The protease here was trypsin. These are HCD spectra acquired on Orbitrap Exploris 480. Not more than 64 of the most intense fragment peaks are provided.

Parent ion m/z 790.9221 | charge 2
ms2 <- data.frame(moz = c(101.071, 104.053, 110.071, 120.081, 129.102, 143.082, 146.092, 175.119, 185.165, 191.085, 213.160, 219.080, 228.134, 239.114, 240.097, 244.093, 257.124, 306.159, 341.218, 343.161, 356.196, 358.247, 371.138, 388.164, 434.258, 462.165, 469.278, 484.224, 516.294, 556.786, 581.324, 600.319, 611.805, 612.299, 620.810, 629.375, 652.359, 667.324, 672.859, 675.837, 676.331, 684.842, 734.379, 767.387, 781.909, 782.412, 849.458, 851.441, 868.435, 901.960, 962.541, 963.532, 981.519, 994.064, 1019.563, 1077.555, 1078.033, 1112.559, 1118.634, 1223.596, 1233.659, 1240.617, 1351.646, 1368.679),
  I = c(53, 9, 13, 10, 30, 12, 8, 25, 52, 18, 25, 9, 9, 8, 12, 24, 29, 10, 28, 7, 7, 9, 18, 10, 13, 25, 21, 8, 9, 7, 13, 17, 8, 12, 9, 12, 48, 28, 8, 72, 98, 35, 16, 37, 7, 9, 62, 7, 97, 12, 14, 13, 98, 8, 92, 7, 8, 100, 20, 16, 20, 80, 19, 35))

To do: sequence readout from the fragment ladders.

Precursor neutral mass is 1579.830 Da (m/z 790.9221, charge state 2+).

Take water plus a proton (19.018) as the start and read the y series from the C-terminus:
y1 175.119: +156.101 = R
y2 306.159: +131.040 = M
y3 434.258: +128.099 = K
y4 581.324: +147.066 = F
y5 652.359: +71.035 = A
y6 767.387: +115.028 = D
y7 868.435: +101.048 = T
y8 981.519: +113.084 = L/I
y9 1112.559: +131.040 = M
y10 1240.617: +128.058 = Q
y11 1368.679: +128.062 = Q
Last y ion to MH+: 212.16 = perhaps L/I + V (order unknown)

b ions: N-terminus first, starting mass one proton (1.007):
b2 213.160: +212.153 = perhaps L/I + V (order unknown)
b3 341.218: +128.058 = Q
b4 469.278: +128.060 = Q
b5 600.319: +131.041 = M

So far the sequence reads <212.153>QQMLTDAFKMR, with masses in place of the unread parts. Any L could be I.

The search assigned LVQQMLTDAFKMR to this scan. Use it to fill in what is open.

LV accounts for the 212.153 gap (calc. 212.152).
Whole peptide: calculated 1579.821 Da, measured 1579.830.

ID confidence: near certain
Peak assignments:
175.119 → y1
306.159 → y2
434.258 → y3
581.324 → y4
652.359 → y5
767.387 → y6
868.435 → y7
981.519 → y8
1112.559 → y9
556.786 → y9^2+
1240.617 → y10
620.810 → y10^2+
1368.679 → y11
684.842 → y11^2+
734.379 → y12^2+
213.160 → b2
341.218 → b3
469.278 → b4
600.319 → b5
1223.596 → y10-NH3
611.805 → y10-H2O^2+
612.299 → y10-NH3^2+
1351.646 → y11-NH3
675.837 → y11-H2O^2+
676.331 → y11-NH3^2+
185.165 → a2
781.909 → precursor-H2O^2+
782.412 → precursor-NH3^2+
228.134 → internal VQ
257.124 → internal QQ
388.164 → internal QQM
101.071 → Q immonium
104.053 → M immonium
120.081 → F immonium